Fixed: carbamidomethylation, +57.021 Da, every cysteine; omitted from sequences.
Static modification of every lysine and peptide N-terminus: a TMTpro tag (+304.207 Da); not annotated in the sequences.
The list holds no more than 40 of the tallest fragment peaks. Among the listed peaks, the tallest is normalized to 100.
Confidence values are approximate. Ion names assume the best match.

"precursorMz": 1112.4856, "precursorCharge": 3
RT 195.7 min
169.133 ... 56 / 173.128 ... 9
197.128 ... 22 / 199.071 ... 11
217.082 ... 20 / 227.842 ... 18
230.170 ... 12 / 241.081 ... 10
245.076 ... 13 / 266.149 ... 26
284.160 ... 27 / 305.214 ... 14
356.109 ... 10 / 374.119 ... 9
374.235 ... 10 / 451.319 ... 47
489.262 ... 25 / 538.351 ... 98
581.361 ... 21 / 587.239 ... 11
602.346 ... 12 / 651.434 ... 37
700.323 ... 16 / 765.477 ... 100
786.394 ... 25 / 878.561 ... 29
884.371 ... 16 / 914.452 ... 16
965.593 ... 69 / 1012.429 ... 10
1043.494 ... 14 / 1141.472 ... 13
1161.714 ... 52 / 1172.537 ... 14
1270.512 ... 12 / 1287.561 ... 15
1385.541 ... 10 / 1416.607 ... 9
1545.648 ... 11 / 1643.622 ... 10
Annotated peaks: 169.133 [internal PV-CO], 197.128 [internal PV], 199.071 [internal ES-H2O], 217.082 [internal ES], 245.076 [internal ED], 266.149 [internal PVS-H2O], 284.160 [internal PVS], 305.214 [cleaved tag], 356.109 [internal EED-H2O], 374.119 [internal EED], 374.235 [y4-H2O 2+], 451.319 [y1], 489.262 [b2-H3PO4], 538.351 [y2], 581.361 [y8 2+], 587.239 [b2], 602.346 [b3-H3PO4], 651.434 [y3], 700.323 [b3], 765.477 [y4], 878.561 [y5], 884.371 [b5-H3PO4], 965.593 [y6], 1012.429 [b6-H3PO4], 1141.472 [b7-H3PO4], 1161.714 [y8], 1270.512 [b8-H3PO4], 1385.541 [b9-H3PO4], 1643.622 [b11-H3PO4]
Top candidate: S[Phospho]DIS[Phospho]DQEEDEESEGCPVSINLSK (prob. 99%)
Elemental formula: C118[13C]14H215N29[15N]4O60P2S
Calculated monoisotopic mass: 3334.4334 Da
Backbone bonds with an ion: 9 of 22
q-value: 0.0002
Protein: Pericentriolar material 1 protein (PCM1, Q15154)
Location: 1765-1787

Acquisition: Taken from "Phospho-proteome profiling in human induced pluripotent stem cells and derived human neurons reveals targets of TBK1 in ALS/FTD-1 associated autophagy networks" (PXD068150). Taxon: Homo sapiens. Sample details: method: TMTpro 18-plex, Orbitrap HCD MS2. The peptides result from digestion with trypsin. Fragmentation: HCD.